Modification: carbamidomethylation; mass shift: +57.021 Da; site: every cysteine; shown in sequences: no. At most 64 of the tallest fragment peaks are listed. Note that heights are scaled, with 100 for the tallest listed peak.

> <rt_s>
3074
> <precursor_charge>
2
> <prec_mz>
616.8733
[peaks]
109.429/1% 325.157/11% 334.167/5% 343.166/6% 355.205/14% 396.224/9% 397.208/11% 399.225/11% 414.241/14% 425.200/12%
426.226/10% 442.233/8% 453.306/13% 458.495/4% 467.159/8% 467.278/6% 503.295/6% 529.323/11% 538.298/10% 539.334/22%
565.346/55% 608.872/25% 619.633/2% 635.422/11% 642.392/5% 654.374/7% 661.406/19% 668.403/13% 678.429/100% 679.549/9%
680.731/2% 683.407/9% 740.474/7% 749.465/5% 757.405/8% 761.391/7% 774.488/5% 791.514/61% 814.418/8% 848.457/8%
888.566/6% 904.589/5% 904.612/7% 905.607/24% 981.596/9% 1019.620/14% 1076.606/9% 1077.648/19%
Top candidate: GVGDLILVYKR
Assignment confidence: confident, 99%
Modified residues: none; Elemental formula: C57H97N15O15; Precursor mass error: +2.6 ppm; Protein: ABC transporter domain-containing protein (CHLRE_15g637761v5, A0A2K3CWL4); Location: 408-418; Species: Chlamydomonas reinhardtii; Order taken from the database: G1-G3, V8-R11
Annotation: y4 (565.346); y5 (678.429); y6 (791.514); y7 (904.589); y8 (1019.620); b5 (442.233); b7 (668.403); y5-NH3 (661.406); y6-NH3 (774.488); b8-H2O (749.465); int. GDLI (399.225)

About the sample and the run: Sample: Chlamydomonas reinhardtii. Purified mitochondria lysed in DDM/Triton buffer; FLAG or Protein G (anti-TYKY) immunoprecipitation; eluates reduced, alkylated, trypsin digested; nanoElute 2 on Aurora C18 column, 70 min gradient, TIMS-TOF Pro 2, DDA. Experimental condition: material: purified mitochondria; extract: immunoprecipitation eluate. Protein digestion was performed with trypsin. Spectra from Q Exactive.